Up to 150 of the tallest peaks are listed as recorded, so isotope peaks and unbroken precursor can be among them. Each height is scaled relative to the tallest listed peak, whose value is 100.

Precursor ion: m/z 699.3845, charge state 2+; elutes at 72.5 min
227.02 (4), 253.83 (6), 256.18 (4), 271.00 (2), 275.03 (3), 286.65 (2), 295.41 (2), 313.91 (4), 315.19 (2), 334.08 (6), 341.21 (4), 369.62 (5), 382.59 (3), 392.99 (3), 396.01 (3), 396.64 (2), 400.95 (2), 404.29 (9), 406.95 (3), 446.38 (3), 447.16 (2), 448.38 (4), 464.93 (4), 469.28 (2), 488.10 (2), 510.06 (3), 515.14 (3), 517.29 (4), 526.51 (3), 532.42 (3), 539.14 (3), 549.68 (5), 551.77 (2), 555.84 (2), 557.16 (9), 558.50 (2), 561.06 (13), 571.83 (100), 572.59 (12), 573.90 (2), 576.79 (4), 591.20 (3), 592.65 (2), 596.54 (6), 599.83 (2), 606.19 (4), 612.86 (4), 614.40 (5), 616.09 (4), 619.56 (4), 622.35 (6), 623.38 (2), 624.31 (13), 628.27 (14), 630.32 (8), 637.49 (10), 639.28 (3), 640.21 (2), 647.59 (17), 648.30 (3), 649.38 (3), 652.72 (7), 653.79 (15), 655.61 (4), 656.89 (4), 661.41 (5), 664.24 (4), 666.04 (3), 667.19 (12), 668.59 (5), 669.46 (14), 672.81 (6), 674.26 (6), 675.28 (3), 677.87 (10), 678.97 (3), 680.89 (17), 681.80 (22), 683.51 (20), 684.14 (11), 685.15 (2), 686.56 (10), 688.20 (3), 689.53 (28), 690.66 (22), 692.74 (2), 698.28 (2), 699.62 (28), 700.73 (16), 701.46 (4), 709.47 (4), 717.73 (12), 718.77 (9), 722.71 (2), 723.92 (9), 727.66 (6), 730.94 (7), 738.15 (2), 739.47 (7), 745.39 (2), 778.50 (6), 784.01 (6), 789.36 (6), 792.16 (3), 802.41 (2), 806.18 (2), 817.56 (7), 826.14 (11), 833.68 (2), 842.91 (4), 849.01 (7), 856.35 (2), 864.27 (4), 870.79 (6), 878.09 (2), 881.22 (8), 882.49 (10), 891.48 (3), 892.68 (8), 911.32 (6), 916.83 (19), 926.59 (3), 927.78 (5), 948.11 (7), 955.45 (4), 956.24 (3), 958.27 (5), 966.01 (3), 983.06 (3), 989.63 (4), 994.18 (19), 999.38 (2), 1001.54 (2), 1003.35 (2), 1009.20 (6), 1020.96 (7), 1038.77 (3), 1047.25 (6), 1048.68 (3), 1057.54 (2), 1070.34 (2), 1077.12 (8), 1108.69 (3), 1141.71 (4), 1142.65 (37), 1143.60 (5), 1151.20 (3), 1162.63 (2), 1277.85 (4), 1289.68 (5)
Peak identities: 404.29 y3 +EQK, 517.29 y4 +I, 689.53 y6 +TA, 916.83 y8 +NI, 1142.65 y10 +PE, 571.83 y10++, 256.18 b3 +AAL, 709.47 b7, 1143.60 y10 M+1
Possible sequences:
- AALPENITAIEQK | almost certain, 99%
Monoisotopic mass: 1396.7562 Da | Precursor mass error: -1.2 ppm | Intensity explained: 21% | Cleavages seen: 5 of 12 | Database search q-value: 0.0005 | Protein's organism: Eubacterium maltosivorans | Residues whose order the peaks leave open: A1-L3, P4-E5, N6-I7, T8-A9, E11-K13

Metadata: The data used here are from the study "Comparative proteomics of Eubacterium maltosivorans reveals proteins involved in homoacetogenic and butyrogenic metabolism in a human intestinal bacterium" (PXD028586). The sample material stems from Eubacterium maltosivorans. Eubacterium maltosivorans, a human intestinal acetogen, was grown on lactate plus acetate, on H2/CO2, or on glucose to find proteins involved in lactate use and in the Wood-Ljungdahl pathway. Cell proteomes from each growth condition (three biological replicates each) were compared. Experimental condition: material: cells; time: late exponential phase. Protein digestion was performed with trypsin. Instrument = LTQ Orbitrap; fragmentation = CID. Fragment m/z values are accurate only to about 0.5.